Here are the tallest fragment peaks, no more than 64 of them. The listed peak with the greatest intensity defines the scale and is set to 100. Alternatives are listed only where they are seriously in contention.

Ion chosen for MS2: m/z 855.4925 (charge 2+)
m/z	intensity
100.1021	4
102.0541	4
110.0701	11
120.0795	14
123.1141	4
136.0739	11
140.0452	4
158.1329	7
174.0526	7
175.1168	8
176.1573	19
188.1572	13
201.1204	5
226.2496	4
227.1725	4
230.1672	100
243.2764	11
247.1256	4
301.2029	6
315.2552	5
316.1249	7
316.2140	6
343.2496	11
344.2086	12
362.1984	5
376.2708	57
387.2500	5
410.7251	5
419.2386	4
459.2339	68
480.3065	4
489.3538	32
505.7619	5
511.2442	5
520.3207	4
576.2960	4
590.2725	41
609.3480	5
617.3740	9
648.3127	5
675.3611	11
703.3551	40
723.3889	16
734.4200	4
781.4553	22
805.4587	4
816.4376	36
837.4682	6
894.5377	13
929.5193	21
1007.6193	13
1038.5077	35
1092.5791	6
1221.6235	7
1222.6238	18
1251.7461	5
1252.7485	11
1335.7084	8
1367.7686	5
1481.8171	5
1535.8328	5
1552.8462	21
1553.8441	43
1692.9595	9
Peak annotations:
376.2708,y1
489.3538,y2
781.4553,y4
894.5377,y5
1007.6193,y6
1251.7461,y8
344.2086,b1
459.2339,b2
590.2725,b3
703.3551,b4
816.4376,b5
929.5193,b6
1092.5791,b7
1221.6235,b8
617.3740,y8-H2O++
316.2140,a1
675.3611,a4
227.1725,internal IL
102.0541,immonium E
136.0739,immonium Y
230.1672,whole tag
ID: (tmt)-NDMILLYELK(tmt)
Confidence: very high
Calculated monoisotopic mass: 1708.9839 Da | Mass error: -7.9 ppm | Intensity explained: 57% | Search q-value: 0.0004 | Order taken from the database: none

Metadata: Organism: Nematostella vectensis. Conditions of this sample: material: decellularized mesoglea (extracellular matrix). Proteins were proteolysed with trypsin. The spectra were recorded on Q Exactive.